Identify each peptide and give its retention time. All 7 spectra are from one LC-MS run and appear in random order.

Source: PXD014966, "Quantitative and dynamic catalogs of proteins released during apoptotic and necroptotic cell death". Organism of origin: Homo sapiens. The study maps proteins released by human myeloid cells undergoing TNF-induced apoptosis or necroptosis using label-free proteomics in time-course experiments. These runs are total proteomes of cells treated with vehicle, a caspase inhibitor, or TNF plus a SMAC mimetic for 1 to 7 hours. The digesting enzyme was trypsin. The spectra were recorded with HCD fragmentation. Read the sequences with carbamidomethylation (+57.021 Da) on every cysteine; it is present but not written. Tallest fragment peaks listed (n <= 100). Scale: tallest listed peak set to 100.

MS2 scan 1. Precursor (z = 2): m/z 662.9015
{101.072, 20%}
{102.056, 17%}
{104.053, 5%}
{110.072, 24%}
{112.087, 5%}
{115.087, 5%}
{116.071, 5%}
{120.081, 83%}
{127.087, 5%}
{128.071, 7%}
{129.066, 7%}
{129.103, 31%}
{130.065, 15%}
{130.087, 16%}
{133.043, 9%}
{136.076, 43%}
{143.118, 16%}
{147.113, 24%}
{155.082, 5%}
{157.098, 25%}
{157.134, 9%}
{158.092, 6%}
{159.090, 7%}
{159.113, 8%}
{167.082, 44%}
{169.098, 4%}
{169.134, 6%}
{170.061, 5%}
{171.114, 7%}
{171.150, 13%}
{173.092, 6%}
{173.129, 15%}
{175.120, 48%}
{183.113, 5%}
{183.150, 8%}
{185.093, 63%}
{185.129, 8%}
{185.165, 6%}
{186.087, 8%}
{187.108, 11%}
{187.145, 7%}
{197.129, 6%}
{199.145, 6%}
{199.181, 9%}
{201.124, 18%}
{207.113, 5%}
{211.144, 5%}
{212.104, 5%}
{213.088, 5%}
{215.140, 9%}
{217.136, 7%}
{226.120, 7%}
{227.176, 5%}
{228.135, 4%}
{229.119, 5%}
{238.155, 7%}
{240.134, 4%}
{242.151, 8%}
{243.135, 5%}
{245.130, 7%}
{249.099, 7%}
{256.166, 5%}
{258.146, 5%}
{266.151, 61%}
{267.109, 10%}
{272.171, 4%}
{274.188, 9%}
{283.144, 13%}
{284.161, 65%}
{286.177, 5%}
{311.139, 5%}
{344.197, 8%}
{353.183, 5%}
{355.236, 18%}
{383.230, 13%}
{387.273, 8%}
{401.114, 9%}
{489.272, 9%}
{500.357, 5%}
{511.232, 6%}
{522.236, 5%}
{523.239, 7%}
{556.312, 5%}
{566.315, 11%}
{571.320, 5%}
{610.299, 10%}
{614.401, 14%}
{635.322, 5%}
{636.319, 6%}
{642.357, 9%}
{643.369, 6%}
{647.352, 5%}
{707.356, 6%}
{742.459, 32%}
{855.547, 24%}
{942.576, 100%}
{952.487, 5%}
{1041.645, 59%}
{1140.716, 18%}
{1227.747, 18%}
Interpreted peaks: 175.120: y1, 274.188: y2, 387.273: y3, 500.357: y4, 614.401: y5, 742.459: y6, 855.547: y7, 942.576: y8, 1041.645: y9, 1140.716: y10, 1227.747: y11, 185.093: b2, 284.161: b3, 383.230: b4, 158.092: y1-NH3, 167.082: b2-H2O, 266.151: b3-H2O, 157.098: a2, 256.166: a3, 355.236: a4, 159.113: int. SV-CO, 169.098: int. SV-H2O, 171.150: int. VV-CO, 173.129: int. SL-CO, 183.113: int. SL-H2O, 187.108: int. SV, 199.145: int. VV, 199.181: int. LI-CO, 201.124: int. SL, 227.176: int. LI, 228.135: int. NL, 242.151: int. LQ, 286.177: int. SVV, 101.072: imm. Q, 112.087: imm. R-NH3
Top candidate: PSVVSLQNLIVR
Confidence: 99%
Elution time: 89.4 minutes

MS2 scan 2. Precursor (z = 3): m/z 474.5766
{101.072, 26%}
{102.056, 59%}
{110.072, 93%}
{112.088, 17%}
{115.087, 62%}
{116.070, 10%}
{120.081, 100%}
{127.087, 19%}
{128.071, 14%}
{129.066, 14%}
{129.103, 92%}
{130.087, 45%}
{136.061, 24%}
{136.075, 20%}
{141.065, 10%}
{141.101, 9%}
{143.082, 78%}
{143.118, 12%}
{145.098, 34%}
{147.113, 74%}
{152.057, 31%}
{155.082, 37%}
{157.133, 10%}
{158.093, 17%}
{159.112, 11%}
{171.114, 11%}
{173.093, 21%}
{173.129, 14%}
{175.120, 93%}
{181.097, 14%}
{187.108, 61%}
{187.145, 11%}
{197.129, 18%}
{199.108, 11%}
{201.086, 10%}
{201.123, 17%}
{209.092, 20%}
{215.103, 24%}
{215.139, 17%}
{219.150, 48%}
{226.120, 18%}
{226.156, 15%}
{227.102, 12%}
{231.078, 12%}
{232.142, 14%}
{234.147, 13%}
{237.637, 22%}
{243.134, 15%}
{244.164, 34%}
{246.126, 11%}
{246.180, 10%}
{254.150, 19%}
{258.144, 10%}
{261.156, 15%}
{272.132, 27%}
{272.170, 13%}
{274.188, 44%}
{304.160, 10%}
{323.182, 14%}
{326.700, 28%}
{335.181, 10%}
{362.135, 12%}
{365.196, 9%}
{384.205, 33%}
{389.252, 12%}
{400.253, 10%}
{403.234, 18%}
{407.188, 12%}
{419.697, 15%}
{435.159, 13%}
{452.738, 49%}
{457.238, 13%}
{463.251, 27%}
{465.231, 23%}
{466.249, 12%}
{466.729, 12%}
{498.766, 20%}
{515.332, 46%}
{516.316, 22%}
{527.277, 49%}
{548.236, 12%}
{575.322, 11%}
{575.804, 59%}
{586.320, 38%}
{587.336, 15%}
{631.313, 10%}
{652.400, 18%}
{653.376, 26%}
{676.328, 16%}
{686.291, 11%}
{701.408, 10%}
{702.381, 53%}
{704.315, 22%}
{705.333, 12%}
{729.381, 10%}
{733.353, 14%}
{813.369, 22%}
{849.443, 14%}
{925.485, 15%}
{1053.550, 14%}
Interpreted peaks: 175.120: y1, 274.188: y2, 403.234: y3, 516.316: y4, 653.376: y5, 925.485: y8, 463.251: y8^2, 498.766: y9^2, 1053.550: y10, 527.277: y10^2, 575.804: y11^2, 384.205: y11^3, 143.082: b2, 158.093: y1-NH3, 115.087: a2, 226.120: int. PGA, 101.072: imm. Q, 102.056: imm. E, 110.072: imm. H, 112.088: imm. R-NH3
Top candidate: AAEPGAGSQHLEVR
Confidence: 99%
Elution time: 27.4 minutes

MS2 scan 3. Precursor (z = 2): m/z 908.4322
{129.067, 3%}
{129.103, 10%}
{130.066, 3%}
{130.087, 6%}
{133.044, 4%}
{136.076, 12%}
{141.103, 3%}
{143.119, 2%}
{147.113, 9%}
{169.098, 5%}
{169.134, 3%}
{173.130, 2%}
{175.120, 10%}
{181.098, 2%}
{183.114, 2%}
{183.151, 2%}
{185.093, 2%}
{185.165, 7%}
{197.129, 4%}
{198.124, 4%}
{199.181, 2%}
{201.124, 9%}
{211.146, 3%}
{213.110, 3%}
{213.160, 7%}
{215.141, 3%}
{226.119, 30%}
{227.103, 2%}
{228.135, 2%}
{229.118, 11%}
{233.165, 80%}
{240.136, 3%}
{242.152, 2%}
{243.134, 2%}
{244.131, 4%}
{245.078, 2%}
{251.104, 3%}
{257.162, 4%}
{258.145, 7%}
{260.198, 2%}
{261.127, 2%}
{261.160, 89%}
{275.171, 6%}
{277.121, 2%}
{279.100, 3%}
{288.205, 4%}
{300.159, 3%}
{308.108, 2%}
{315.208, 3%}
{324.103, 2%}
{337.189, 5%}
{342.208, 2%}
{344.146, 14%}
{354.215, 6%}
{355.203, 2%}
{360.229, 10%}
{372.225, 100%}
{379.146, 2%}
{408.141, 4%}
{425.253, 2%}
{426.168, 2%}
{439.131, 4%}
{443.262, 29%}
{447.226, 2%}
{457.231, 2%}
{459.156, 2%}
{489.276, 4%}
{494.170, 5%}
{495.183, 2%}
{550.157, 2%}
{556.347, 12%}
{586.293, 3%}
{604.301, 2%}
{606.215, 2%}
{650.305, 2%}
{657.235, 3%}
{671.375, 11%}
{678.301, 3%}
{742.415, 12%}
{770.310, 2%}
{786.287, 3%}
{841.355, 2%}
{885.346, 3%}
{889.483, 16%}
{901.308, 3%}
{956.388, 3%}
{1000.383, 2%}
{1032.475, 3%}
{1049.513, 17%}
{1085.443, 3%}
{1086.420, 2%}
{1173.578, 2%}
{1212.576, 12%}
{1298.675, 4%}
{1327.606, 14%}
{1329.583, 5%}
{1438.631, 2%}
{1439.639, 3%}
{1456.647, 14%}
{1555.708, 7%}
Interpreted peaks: 147.113: y1, 275.171: y2, 372.225: y3, 443.262: y4, 556.347: y5, 671.375: y6, 742.415: y7, 889.483: y8, 1049.513: y9, 1212.576: y10, 1327.606: y11, 1456.647: y12, 1555.708: y13, 261.160: b2, 360.229: b3, 489.276: b4, 604.301: b5, 129.103: y1-H2O, 130.087: y1-NH3, 257.162: y2-H2O, 258.145: y2-NH3, 354.215: y3-H2O, 355.203: y3-NH3, 425.253: y4-H2O, 1032.475: y9-NH3, 1438.631: y12-H2O, 586.293: b5-H2O, 233.165: a2, 141.103: int. AP-CO, 169.098: int. AP, 185.165: int. LV-CO, 198.124: int. PQ-CO, 201.124: int. VE-CO, 213.160: int. LV, 226.119: int. PQ, 229.118: int. VE, 245.078: int. ED, 251.104: int. DY-CO, 279.100: int. DY, 300.159: int. ADL, 308.108: int. CF, 324.103: int. YC, 344.146: int. VED, 379.146: int. CFA, 408.141: int. EDY, 439.131: int. DYC, 447.226: int. FADL, 457.231: int. LVED, 494.170: int. CFAD, 133.044: imm. C(cam), 136.076: imm. Y, 1439.639: y12-H2O iso1
Top candidate: FLVEDYCFADLAPQK
Confidence: 99%
Elution time: 91.5 minutes

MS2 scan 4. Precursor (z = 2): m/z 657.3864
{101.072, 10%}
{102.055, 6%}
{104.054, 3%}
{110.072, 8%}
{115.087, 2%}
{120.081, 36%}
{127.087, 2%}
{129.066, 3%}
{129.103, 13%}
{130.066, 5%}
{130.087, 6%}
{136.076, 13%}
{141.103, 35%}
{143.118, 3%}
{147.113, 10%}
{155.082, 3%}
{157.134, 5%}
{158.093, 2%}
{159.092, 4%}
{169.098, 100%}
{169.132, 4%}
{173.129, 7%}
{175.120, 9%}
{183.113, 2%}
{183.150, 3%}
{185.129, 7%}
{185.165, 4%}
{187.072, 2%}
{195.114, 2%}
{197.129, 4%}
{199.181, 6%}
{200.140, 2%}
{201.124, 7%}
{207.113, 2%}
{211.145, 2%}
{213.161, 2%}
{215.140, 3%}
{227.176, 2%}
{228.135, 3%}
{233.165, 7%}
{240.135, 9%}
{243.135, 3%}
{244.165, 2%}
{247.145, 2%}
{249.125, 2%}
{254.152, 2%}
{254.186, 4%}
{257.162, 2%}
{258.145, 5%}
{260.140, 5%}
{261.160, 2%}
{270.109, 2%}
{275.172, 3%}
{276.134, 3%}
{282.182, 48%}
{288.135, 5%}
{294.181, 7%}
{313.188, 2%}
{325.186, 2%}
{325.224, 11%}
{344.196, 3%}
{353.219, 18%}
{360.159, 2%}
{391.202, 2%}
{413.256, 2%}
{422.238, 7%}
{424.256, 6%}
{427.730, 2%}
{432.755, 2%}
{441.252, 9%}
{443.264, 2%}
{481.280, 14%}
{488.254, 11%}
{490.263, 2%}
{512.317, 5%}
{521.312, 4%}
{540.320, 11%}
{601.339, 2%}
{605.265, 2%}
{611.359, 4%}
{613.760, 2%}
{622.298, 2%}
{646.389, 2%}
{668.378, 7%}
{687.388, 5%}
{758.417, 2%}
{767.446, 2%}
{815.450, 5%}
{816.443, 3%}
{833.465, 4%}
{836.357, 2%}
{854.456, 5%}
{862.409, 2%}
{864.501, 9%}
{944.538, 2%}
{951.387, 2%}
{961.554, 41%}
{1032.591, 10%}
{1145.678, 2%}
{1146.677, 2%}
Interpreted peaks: 147.113: y1, 275.172: y2, 422.238: y3, 521.312: y4, 668.378: y5, 767.446: y6, 864.501: y7, 432.755: y7^2, 961.554: y8, 481.280: y8^2, 1032.591: y9, 1145.678: y10, 169.098: b2, 282.182: b3, 353.219: b4, 646.389: b7, 129.103: y1-H2O, 130.087: y1-NH3, 257.162: y2-H2O, 258.145: y2-NH3, 141.103: a2, 254.186: a3, 325.224: a4, 157.134: int. AI-CO, 185.129: int. AI, 195.114: int. PP, 197.129: int. PV, 247.145: int. VF, 276.134: int. FQ, 294.181: int. PPV, 344.196: int. PVF, 441.252: int. PPVF, 443.264: int. PVFV, 540.320: int. PPVFV, 687.388: int. PPVFVF, 101.072: imm. Q, 120.081: imm. F, 1146.677: y10 iso1
Top candidate: PAIAPPVFVFQK
Confidence: 99%
Elution time: 92.9 minutes

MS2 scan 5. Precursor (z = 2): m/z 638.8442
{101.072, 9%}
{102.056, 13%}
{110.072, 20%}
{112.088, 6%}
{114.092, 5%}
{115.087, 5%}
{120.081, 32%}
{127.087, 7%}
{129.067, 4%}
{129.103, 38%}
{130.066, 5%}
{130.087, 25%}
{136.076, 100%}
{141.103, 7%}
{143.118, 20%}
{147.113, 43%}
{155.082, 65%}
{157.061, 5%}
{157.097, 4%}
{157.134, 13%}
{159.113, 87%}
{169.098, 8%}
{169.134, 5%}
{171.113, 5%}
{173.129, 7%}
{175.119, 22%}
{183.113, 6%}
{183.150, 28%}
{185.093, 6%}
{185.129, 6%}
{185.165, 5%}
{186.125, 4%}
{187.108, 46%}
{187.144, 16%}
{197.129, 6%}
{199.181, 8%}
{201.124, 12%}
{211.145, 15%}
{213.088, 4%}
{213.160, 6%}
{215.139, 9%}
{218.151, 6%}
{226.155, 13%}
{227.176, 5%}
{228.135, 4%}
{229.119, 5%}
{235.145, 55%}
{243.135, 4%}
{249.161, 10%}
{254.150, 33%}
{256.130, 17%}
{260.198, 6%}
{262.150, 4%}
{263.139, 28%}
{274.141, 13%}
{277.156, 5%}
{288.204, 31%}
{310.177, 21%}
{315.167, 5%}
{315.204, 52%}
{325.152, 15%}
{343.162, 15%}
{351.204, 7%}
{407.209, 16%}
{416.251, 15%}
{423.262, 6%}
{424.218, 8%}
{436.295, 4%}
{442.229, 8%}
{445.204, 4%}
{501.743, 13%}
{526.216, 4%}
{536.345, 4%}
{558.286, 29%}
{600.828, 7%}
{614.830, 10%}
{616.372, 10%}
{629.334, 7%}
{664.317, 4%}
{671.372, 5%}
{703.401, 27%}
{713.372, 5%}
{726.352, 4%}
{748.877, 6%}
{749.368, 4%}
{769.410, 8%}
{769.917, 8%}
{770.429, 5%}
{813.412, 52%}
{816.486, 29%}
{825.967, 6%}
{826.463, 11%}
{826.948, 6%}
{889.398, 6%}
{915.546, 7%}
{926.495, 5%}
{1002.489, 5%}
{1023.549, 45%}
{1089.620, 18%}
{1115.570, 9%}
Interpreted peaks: 175.119: y1, 288.204: y2, 813.412: y7, 407.209: y7^2, 926.495: y8, 1023.549: y9, 155.082: b2, 254.150: b3, 351.204: b4, 127.087: a2, 226.155: a3, 102.056: imm. E, 112.088: imm. R-NH3
Top candidate: PGVPLPSPEDLR
Confidence: 90%
Elution time: 74.1 minutes

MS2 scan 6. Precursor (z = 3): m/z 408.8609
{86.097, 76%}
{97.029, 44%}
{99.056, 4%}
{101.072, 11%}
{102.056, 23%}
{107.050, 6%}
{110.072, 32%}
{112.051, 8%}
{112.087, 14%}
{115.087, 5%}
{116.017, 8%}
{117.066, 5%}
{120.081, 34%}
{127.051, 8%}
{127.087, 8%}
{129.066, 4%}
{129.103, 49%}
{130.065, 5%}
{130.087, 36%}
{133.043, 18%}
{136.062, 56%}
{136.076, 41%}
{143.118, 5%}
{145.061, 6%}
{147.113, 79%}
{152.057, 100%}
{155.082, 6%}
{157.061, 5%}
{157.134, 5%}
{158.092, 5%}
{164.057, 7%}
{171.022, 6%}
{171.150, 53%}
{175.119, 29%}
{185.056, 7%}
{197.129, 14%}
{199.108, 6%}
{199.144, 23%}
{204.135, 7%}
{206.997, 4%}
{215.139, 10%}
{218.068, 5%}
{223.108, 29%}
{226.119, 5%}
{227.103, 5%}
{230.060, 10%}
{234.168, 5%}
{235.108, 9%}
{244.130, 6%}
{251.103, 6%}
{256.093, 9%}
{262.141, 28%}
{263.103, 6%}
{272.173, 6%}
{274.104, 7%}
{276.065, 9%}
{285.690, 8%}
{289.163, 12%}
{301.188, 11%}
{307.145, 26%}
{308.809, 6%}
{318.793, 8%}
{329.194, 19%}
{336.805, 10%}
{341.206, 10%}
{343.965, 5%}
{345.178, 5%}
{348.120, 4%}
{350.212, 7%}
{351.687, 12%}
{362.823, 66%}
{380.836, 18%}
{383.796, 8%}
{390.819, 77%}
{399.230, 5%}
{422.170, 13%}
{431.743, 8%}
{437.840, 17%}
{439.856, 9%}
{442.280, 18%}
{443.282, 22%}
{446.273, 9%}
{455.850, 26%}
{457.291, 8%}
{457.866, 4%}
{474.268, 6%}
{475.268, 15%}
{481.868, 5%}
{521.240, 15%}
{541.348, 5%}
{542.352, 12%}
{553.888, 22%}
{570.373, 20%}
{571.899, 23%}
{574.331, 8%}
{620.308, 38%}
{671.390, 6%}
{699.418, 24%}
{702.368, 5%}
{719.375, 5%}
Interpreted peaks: 147.113: y1, 204.135: y2, 301.188: y3, 457.291: y4, 570.373: y5, 285.690: y5^2, 699.418: y6, 350.212: y6^2, 431.743: y7^2, 276.065: b2, 129.103: y1-H2O, 130.087: y1-NH3, 341.206: y6-H2O^2, 133.043: a1, 86.097: imm. L/I, 102.056: imm. E, 112.087: imm. R-NH3, 136.076: imm. Y
Top candidate: CDSYEIRPGK
Confidence: 99%
Elution time: 25.2 minutes

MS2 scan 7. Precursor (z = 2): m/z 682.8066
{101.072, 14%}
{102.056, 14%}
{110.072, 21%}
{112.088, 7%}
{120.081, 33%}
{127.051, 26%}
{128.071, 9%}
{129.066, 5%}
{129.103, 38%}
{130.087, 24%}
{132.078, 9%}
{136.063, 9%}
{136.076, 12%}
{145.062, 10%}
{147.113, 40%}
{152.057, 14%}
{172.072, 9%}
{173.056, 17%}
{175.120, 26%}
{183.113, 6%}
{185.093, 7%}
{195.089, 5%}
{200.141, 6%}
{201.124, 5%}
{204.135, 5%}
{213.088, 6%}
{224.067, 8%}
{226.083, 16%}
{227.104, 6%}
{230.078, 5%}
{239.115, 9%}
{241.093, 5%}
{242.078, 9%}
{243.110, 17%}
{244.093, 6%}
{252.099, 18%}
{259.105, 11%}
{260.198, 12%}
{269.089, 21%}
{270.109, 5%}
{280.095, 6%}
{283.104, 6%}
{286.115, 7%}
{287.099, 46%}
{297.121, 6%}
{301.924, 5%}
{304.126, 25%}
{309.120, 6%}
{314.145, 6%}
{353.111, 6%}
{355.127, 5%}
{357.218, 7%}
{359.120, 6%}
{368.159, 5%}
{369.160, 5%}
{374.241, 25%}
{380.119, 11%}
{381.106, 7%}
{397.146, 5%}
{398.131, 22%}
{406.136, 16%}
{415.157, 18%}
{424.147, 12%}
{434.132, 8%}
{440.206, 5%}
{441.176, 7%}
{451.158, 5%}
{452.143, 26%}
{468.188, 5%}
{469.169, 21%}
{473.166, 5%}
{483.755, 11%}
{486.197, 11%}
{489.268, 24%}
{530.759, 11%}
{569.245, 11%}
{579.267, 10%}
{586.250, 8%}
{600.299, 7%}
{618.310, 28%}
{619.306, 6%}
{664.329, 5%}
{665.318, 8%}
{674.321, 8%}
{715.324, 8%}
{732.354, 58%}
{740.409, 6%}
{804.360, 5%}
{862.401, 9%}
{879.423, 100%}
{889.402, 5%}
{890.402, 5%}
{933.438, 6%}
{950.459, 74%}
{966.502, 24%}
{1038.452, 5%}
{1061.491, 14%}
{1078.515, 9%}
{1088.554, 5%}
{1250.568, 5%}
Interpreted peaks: 147.113: y1, 260.198: y2, 374.241: y3, 489.268: y4, 618.310: y5, 732.354: y6, 879.423: y7, 950.459: y8, 1078.515: y9, 173.056: b2, 287.099: b3, 415.157: b4, 486.197: b5, 129.103: y1-H2O, 130.087: y1-NH3, 357.218: y3-NH3, 600.299: y5-H2O, 715.324: y6-NH3, 862.401: y7-NH3, 933.438: y8-NH3, 1061.491: y9-NH3, 530.759: y9-H2O^2, 269.089: b3-H2O, 397.146: b4-H2O, 398.131: b4-NH3, 468.188: b5-H2O, 469.169: b5-NH3, 145.062: a2, 259.105: a3, 172.072: int. GN, 226.083: int. NE-H2O, 230.078: int. DN, 243.110: int. NQ, 244.093: int. NE, 314.145: int. NQA, 359.120: int. NED, 473.166: int. NEDN, 101.072: imm. Q, 102.056: imm. E, 120.081: imm. F
Top candidate: N(+0.98)GNQAFNEDNLK
Confidence: 90%
Other candidates: NGN(+0.98)QAFNEDNLK (5%)
The site of the modification is ambiguous.
Elution time: 41.0 minutes